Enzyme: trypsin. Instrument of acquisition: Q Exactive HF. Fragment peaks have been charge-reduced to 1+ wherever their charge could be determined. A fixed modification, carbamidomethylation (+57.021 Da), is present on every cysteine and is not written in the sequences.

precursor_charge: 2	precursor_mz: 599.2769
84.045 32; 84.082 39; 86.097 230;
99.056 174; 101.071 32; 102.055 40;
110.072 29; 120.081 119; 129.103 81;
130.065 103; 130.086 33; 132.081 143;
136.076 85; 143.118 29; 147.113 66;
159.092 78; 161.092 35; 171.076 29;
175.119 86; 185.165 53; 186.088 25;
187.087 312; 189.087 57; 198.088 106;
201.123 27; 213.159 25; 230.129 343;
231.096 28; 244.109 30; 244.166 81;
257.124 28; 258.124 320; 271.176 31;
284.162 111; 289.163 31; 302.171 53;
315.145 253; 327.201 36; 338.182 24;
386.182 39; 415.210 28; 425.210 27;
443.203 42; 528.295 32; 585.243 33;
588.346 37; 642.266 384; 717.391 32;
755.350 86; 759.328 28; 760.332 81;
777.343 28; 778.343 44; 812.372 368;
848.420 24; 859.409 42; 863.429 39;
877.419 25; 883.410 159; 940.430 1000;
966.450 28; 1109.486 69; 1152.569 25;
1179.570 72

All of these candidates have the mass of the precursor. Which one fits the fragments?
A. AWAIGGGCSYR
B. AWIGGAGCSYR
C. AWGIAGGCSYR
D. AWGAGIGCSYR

D, peptide AWGAGIGCSYR. Counting the matched b and y ions gives 7 for A, 7 for B, 9 for C and 13 for D.

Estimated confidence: 99%
Peak labels:
86.097  imm(L/I)
136.076  imm(Y)
159.092  imm(W)
175.119  y1
186.088  GAG internal
230.129  a2
244.109  WG internal
258.124  b2
315.145  b3
338.182  y2
386.182  b4
415.210  a5
425.210  y3
443.203  b5
585.243  y4
642.266  y5
755.350  y6
812.372  y7
883.410  y8
940.430  y9
1109.486  y10-NH3